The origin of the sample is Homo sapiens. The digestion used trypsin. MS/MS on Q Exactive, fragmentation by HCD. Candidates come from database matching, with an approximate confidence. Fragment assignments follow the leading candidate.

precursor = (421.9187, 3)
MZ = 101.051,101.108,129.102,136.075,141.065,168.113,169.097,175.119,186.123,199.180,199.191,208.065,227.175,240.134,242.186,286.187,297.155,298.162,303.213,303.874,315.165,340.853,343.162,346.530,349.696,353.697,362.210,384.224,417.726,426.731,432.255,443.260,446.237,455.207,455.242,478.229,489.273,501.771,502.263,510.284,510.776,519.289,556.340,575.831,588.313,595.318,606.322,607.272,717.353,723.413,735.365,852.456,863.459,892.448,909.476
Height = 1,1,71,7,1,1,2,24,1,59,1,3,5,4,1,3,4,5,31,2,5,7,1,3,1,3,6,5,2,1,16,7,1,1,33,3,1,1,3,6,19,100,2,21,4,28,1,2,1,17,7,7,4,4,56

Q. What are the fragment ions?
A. 101.108 is immonium K, 136.075 is immonium Y, 175.119 is y1, 199.180 is a2, 227.175 is b2, 298.162 is y5^2+, 315.165 is internal GVGT, 346.530 is y10^3+, 353.697 is y6-NH3^2+, 362.210 is y6^2+, 384.224 is y11^3+, 432.255 is y4, 510.284 is y10-H2O^2+, 510.776 is y10-NH3^2+, 519.289 is y10^2+, 575.831 is y11^2+, 595.318 is y5, 723.413 is y6

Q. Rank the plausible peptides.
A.
- LLGVGTKYLGSR, very high, 99%